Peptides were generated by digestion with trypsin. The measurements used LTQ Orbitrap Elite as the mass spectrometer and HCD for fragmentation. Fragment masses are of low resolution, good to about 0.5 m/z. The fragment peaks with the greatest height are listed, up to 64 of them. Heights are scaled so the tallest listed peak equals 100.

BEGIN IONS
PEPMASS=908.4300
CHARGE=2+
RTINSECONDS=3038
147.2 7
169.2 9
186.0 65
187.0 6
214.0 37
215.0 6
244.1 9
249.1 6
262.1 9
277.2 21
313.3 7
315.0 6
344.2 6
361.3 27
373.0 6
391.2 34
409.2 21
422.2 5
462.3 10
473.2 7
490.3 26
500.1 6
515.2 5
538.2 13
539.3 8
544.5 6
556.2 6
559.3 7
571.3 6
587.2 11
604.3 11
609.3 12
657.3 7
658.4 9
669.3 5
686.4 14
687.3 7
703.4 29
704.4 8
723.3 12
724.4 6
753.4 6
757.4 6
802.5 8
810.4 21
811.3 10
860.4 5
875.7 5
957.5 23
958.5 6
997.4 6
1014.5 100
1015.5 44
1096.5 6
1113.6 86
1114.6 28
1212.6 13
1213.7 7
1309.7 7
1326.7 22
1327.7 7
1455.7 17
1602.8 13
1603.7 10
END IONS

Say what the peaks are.
y1 +K: 147.2
y2 +D: 262.1
y3 +F: 409.2
y4 +E: 538.2
y5 +A: 609.3
y6 +N: 723.3
y7 +S: 810.4
y8 +F: 957.5
y9 +G: 1014.5
y10 +V: 1113.6
y11 +V: 1212.6
y12 +N: 1326.7
y13 +E: 1455.7
y14 +F: 1602.8
b2 +NV: 214.0
b3 +F: 361.3
b4 +E: 490.3
b5 +N: 604.3
b6 +V: 703.4
b7 +V: 802.5
y2-H2O: 244.1
y3-H2O: 391.2
y9-NH3: 997.4
y10-NH3: 1096.5
y12-NH3: 1309.7
b3-NH3: 344.2
b4-NH3: 473.2
b5-NH3: 587.2
b6-NH3: 686.4
a2: 186.0
a4: 462.3
b6-NH3 isotope: 687.3
b6 isotope: 704.4
y6 isotope: 724.4
y7 isotope: 811.3
y8 isotope: 958.5
y9 isotope: 1015.5
y10 isotope: 1114.6
y11 isotope: 1213.7
y12 isotope: 1327.7
y14 isotope: 1603.7

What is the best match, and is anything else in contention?
NVFENVVGFSNAEFDK, probability 0.99

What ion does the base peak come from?
At m/z 1014.5: y9, corresponding to the last 9 residues (GFSNAEFDK), charge 1+.

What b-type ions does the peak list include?
b2, b3, b4, b5, b6 and b7.

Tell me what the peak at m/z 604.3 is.
m/z 604.3 is identified as b5, representing the first 5 residues (NVFEN), charge 1+.